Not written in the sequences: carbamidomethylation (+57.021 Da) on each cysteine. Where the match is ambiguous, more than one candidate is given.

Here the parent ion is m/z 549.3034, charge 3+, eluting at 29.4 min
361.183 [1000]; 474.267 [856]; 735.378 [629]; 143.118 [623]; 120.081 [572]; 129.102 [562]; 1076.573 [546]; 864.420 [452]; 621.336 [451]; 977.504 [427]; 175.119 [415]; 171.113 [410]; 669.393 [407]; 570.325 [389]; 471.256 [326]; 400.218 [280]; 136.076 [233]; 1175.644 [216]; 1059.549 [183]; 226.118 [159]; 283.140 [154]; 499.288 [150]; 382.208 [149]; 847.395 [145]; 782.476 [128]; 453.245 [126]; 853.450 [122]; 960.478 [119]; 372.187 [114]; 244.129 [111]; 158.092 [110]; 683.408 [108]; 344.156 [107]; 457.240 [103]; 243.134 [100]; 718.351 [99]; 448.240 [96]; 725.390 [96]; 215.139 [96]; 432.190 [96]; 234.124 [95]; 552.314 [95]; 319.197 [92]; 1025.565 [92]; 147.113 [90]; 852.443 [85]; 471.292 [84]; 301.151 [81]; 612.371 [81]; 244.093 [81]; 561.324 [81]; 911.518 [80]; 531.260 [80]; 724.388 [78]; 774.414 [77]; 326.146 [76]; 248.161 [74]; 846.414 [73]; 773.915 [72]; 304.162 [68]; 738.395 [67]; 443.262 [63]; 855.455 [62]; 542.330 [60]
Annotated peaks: {"120.081": "F immonium", "143.118": "a(2)", "158.092": "y(1)-NH3", "171.113": "b(2)", "175.119": "y(1)", "215.139": "IE-CO internal", "243.134": "IE internal", "244.093": "EN internal", "244.129": "DK internal", "301.151": "GDK internal", "304.162": "y(2)", "344.156": "y(3)-NH3", "361.183": "y(3)", "372.187": "AGDK internal", "400.218": "GDKV internal", "443.262": "a(5)", "453.245": "b(5)-H2O", "457.240": "y(4)-NH3", "471.256": "b(5)", "474.267": "y(4)", "542.330": "a(6)", "552.314": "b(6)-H2O", "570.325": "b(6)", "621.336": "y(5)", "669.393": "b(7)", "718.351": "y(6)-NH3", "735.378": "y(6)", "738.395": "y(13)^2", "773.915": "y(14)^2", "774.414": "y(14)^2 isotope", "782.476": "b(8)", "846.414": "y(7)-H2O", "847.395": "y(7)-NH3", "864.420": "y(7)", "911.518": "b(9)", "960.478": "y(8)-NH3", "977.504": "y(8)", "1025.565": "b(10)", "1059.549": "y(9)-NH3", "1076.573": "y(9)", "1175.644": "y(10)"}
Ranking:
- VAGDKVVIENFLGER	secure
Modifications: none
Explained intensity: 78%
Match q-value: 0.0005
Protein match: Large ribosomal subunit protein uL6 (rpl6, O26127)
Position in protein: 102-116

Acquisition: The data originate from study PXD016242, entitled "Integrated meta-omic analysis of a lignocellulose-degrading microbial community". Conditions of this sample: organism: SEM1b microbial consortium (Ruminiclostridium thermocellum, Coprothermobacter proteolyticus, Methanothermobacter thermautotrophicus and others); material: cells from culture; medium: spruce cellulose medium; time: 13 h. Protease for the digest: trypsin. Setup: Q Exactive, HCD.